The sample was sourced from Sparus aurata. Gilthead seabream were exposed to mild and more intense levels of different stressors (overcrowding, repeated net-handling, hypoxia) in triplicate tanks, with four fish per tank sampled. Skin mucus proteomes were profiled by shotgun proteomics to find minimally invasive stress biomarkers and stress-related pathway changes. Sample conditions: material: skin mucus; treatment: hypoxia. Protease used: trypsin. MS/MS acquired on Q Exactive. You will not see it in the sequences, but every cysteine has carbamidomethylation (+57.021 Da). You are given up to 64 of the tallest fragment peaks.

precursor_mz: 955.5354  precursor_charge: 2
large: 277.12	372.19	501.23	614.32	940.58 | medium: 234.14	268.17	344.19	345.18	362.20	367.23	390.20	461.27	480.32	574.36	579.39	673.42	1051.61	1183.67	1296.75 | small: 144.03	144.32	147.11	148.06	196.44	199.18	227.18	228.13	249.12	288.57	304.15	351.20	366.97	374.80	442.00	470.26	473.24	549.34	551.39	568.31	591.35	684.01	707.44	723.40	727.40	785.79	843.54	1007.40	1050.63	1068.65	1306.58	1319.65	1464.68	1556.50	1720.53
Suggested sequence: (-17.03)-QIFELLDQPGLVLVQSK (confidence 99%)
Formula: C89H144N20O26
Calculated monoisotopic mass: 1909.0561 Da
Error: +0.1 ppm
Protein: PurE domain-containing protein (PAICS, A0A671TYT7)
Protein's organism: Sparus aurata
Measured neutral mass: 1909.056 Da
Residues whose order the peaks leave open: Q1-F3, G10-L11
Fragment ions: 147.11 = y1+ +K; 234.14 = y2+ +S; 362.20 = y3+ +Q; 461.27 = y4+ +V; 574.36 = y5+ +L; 673.42 = y6+ +V; 843.54 = y8+ +GL; 940.58 = y9+ +P; 1068.65 = y10+ +Q; 1183.67 = y11+ +D; 1296.75 = y12+ +L; 372.19 = b3+ +(-17.03)-QIF; 501.23 = b4+ +E; 614.32 = b5+ +L; 727.40 = b6+ +L; 345.18 = y3-NH3+; 1050.63 = y10-H2O+; 1051.61 = y10-NH3+; 344.19 = a3+; 473.24 = a4+; 199.18 = int. LL-CO; 227.18 = int. LL; 228.13 = int. VQ; 249.12 = int. FE-CO; 268.17 = int. PGL; 277.12 = int. FE; 367.23 = int. PGLV; 390.20 = int. IFE; 470.26 = int. LLDQ; 480.32 = int. PGLVL; 579.39 = int. PGLVLV